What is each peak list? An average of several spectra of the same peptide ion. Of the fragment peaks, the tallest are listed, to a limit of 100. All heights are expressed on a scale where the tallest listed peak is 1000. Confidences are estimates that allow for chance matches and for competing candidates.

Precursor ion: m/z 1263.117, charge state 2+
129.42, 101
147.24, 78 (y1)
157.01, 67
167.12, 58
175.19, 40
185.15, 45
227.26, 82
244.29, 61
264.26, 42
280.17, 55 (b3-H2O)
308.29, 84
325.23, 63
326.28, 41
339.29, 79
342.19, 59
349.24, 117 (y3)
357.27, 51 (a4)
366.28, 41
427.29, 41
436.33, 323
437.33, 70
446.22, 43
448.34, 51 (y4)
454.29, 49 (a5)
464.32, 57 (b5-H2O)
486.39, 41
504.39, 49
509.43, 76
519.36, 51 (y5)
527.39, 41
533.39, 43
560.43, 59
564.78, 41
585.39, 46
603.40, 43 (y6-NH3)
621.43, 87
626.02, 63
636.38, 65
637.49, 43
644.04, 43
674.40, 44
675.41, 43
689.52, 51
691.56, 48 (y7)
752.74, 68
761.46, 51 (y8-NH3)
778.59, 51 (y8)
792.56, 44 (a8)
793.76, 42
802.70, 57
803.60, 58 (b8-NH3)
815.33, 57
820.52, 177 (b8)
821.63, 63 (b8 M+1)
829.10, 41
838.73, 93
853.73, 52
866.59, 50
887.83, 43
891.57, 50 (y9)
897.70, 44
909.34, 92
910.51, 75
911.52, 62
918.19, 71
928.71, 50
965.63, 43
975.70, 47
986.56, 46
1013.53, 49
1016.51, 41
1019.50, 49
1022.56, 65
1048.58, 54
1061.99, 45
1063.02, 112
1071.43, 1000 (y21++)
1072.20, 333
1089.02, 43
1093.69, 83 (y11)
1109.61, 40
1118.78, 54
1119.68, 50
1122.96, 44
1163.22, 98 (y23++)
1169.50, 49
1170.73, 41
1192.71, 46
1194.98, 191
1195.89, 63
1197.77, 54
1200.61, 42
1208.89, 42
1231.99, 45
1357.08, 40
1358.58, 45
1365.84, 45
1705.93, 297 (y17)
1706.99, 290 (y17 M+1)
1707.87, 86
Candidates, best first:
#1 EAPSPPLQPAAEEDAMLSATAVMAK | almost certain, 99%
Modifications: none | Elemental formula: C108H177N27O38S2 | Theoretical neutral mass: 2524.2189 Da | Bonds covered: 11 of 24

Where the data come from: The material is from Zea mays. The peptide ions were fragmented by HCD. Fragment m/z values are accurate only to about 0.5.